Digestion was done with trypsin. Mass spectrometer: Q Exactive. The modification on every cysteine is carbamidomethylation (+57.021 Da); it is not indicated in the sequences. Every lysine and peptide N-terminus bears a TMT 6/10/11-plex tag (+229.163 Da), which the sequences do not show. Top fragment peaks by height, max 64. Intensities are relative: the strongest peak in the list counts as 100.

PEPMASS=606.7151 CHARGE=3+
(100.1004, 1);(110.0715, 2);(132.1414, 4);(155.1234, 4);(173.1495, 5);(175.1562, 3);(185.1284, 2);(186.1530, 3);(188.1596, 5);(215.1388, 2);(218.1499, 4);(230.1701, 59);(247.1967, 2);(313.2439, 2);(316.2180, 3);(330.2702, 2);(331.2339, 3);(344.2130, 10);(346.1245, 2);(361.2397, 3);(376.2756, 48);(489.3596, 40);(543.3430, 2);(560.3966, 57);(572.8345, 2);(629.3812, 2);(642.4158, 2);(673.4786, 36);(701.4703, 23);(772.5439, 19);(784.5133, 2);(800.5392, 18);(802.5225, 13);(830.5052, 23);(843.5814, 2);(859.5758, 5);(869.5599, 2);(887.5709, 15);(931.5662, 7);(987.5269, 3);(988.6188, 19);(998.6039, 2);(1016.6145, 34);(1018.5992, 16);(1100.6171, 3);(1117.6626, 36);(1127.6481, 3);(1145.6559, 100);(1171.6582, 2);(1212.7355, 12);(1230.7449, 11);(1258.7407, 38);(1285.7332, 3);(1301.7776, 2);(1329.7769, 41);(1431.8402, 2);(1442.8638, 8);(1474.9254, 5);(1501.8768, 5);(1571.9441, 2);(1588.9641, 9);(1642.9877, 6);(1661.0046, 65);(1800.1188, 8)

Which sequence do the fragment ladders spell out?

In neutral form, the 3+ precursor at m/z 606.7151 has a mass of 1817.123 Da.

y series, C-terminal end first, starting from the mass of water plus a proton (19.018):
y1 376.2756: +357.2578 = K(+229.16)
y2 489.3596: +113.0840 = L/I
y3 560.3966: +71.0370 = A
y4 673.4786: +113.0820 = L/I
y5 802.5225: +129.0439 = E
y6 931.5662: +129.0437 = E
y7 1018.5992: +87.0330 = S
y8 1117.6626: +99.0634 = V
y9 1474.9254: +357.2628 = K(+229.16)
How far from the last y ion to MH+? 343.21 = N with the terminal +229.16

b-ion ladder, read starting at the N-terminus, from a single proton (1.007):
b1 344.2130: +343.2057 = N with the terminal +229.16
b2 701.4703: +357.2573 = K(+229.16)
b3 800.5392: +99.0689 = V
b4 887.5709: +87.0317 = S
b5 1016.6145: +129.0436 = E
b6 1145.6559: +129.0414 = E
b7 1258.7407: +113.0848 = L/I
b8 1329.7769: +71.0362 = A
b9 1442.8638: +113.0869 = L/I
Remaining mass between the last b ion and MH+ - H2O: 357.26 = K(+229.16)

Answer: the peptide is NKVSEEIALK, with calculated mass 1817.123 Da. The mass differences alone cannot distinguish L from I.

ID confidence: 99%
Annotated peaks:
b6: 1145.6559
cleaved tag: 230.1701
y3: 560.3966
y1: 376.2756
b8: 1329.7769
y2: 489.3596
b7: 1258.7407
y8: 1117.6626
y4: 673.4786
b5: 1016.6145
b2: 701.4703
a5: 988.6188
a3: 772.5439
b3: 800.5392
y7: 1018.5992
b4: 887.5709
y5: 802.5225
a7: 1230.7449
b1: 344.2130
b9: 1442.8638
y6: 931.5662
a4: 859.5758
y9: 1474.9254
a1: 316.2180
b6-H2O: 1127.6481
y5-H2O: 784.5133
b5-H2O: 998.6039
b4-H2O: 869.5599
internal-SEE: 346.1245
internal-IA: 185.1284
a8: 1301.7776